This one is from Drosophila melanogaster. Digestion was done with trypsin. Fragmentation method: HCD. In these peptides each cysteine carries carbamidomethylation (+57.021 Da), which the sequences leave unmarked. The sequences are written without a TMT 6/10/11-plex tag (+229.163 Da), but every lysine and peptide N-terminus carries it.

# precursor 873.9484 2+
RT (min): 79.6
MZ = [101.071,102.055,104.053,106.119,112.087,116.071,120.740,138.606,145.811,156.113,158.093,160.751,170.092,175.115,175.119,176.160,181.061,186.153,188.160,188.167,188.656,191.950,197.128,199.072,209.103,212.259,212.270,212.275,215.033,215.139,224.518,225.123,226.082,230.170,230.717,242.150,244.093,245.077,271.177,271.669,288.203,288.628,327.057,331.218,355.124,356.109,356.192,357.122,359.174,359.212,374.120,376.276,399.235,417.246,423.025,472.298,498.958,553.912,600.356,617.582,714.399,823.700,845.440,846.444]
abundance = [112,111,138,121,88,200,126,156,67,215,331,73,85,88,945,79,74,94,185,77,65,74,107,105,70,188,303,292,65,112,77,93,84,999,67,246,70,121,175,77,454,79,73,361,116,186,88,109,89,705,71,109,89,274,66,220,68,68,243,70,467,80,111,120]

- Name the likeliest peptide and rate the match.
  ELQNMLQEDELR [99%]

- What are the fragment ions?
  175.119 is y1; 288.203 is y2; 417.246 is y3; 359.212 is b1; 472.298 is b2; 600.356 is b3; 714.399 is b4; 845.440 is b5; 158.093 is y1-NH3; 271.177 is y2-NH3; 399.235 is y3-H2O; 331.218 is a1; 242.150 is int. LQ; 245.077 is int. ED; 356.109 is int. EDE-H2O; 356.192 is int. LQN; 359.174 is int. NML; 374.120 is int. EDE; 101.071 is imm. Q; 102.055 is imm. E; 104.053 is imm. M; 112.087 is imm. R-NH3; 230.170 is tag ion; 846.444 is b5 13C

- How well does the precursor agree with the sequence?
  Theoretical m/z 873.9483; mass error +0.1 ppm.

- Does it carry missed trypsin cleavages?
  Zero missed sites.

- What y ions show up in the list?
  y1, y2 and y3.